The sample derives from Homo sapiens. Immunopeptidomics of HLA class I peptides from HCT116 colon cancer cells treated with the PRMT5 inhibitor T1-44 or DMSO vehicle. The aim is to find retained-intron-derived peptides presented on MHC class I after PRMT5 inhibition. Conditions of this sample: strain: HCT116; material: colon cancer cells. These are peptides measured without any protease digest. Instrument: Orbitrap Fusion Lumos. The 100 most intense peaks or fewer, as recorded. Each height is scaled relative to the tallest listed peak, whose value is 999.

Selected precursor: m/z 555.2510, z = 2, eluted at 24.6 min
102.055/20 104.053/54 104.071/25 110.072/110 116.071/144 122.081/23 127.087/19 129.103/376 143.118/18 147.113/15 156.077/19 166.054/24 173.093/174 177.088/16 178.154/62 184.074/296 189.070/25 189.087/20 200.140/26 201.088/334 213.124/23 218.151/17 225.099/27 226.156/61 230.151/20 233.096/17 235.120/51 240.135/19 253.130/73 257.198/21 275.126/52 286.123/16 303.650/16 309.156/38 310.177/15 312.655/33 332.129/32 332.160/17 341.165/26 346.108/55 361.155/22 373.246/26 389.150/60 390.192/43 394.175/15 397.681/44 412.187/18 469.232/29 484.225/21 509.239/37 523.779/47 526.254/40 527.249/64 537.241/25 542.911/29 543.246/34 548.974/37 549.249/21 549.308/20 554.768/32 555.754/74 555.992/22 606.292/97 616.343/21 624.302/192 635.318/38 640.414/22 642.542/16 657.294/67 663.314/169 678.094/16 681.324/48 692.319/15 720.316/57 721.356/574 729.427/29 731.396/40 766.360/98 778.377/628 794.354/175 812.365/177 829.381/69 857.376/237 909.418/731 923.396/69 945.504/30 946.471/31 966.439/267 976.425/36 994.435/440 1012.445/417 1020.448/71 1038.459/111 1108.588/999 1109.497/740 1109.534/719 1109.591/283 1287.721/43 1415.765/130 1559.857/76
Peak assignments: imm. E at 102.055 | imm. M at 104.053 | imm. H at 110.072 | y1 at 116.071 | a2 at 173.093 | b2 at 201.088 | y2-H2O at 235.120 | y2 at 253.130 | internal MGP at 286.123 | y5++ at 312.655 | b3 at 332.129 | a4 at 361.155 | b4 at 389.150 | y3 at 390.192 | internal HHH at 412.187 | internal PPHH at 469.232 | y4-H2O at 509.239 | y4 at 527.249 | internal PPHHH at 606.292 | y5 at 624.302 | a7 at 692.319 | b7 at 720.316 | y6 at 721.356 | y7 at 778.377 | a8 at 829.381 | b8 at 857.376 | y8 at 909.418 | a9 at 966.439 | b9-H2O at 976.425 | b9 at 994.435 | y9-H2O at 1020.448 | y9 at 1038.459 | precursor at 1109.497
First choice: AEMGPPHHHP 0.99
Mods: none; Molecular formula: C48H68N16O13S; Error: +0.2 ppm; Explained intensity: 50%; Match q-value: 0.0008; Protein match: Calcium homeostasis endoplasmic reticulum protein (CHERP, Q8IWX8); Location: 580-589; Taxon: Homo sapiens; Order taken from the database: none